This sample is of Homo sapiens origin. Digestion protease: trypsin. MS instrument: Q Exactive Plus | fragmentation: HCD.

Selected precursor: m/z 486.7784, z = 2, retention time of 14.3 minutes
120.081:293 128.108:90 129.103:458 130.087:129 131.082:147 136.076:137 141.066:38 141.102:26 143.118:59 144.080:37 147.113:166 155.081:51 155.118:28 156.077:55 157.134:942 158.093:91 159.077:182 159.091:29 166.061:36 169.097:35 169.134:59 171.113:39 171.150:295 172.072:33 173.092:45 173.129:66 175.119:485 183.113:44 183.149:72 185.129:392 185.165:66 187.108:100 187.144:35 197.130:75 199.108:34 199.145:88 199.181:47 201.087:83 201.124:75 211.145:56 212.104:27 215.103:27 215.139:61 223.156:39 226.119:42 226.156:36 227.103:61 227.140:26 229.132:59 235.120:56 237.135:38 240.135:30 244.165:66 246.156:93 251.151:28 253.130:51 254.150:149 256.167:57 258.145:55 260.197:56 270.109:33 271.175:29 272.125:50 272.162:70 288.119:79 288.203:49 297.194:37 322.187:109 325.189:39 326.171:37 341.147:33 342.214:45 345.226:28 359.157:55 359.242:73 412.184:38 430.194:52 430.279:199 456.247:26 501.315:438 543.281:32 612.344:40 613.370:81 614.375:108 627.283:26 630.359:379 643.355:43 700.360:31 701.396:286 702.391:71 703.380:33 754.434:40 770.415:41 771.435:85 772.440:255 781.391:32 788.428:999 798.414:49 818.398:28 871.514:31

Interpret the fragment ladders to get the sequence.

Charge 2+ and m/z 486.7784 put the neutral mass of the precursor at 971.542 Da.

y series read C-terminus first; origin at water plus a proton (19.018):
y1 175.119: +156.101 = R
y2 246.156: +71.037 = A
y3 359.242: +113.086 = L/I
y4 430.279: +71.037 = A
y5 501.315: +71.036 = A
y6 630.359: +129.044 = E
y7 701.396: +71.037 = A
y8 788.428: +87.032 = S
Mass difference, last y ion to MH+: 184.12 = tentatively A + L/I, order unknown

We read the b series from the N-terminus, starting from a proton (1.007):
b2 185.129: +184.122 = tentatively A + L/I, order unknown
b3 272.162: +87.033 = S
b(n) 543.281: +271.119 = tentatively D + R, order unknown

Reading, N- to C-terminus: <gap 184.122>SAEAALAR (unresolved stretches are given as masses). Each L may be isoleucine.

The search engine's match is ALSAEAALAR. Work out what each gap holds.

184.122 = AL (calculated 184.121)
Whole peptide: calculated 971.540 Da, measured 971.542.

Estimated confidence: 99%
Identified fragments: [(131.082, "int(SA-CO)"), (141.066, "int(SA-H2O)"), (157.134, "a2"), (158.093, "y1-NH3"), (159.077, "int(SA)"), (173.092, "int(AE-CO)"), (173.129, "int(LS-CO)"), (175.119, "y1"), (183.113, "int(LS-H2O)"), (185.129, "b2"), (201.087, "int(AE)"), (201.124, "int(LS)"), (229.132, "y2-NH3"), (244.165, "a3"), (246.156, "y2"), (254.150, "b3-H2O"), (256.167, "int(AAL)"), (270.109, "int(SAE-H2O)"), (272.125, "int(AEA)"), (272.162, "b3"), (288.119, "int(SAE)"), (325.189, "b4-H2O"), (342.214, "y3-NH3"), (359.157, "int(SAEA)"), (359.242, "y3"), (430.279, "y4"), (501.315, "y5"), (543.281, "b6"), (612.344, "y6-H2O"), (630.359, "y6"), (701.396, "y7"), (770.415, "y8-H2O"), (788.428, "y8")]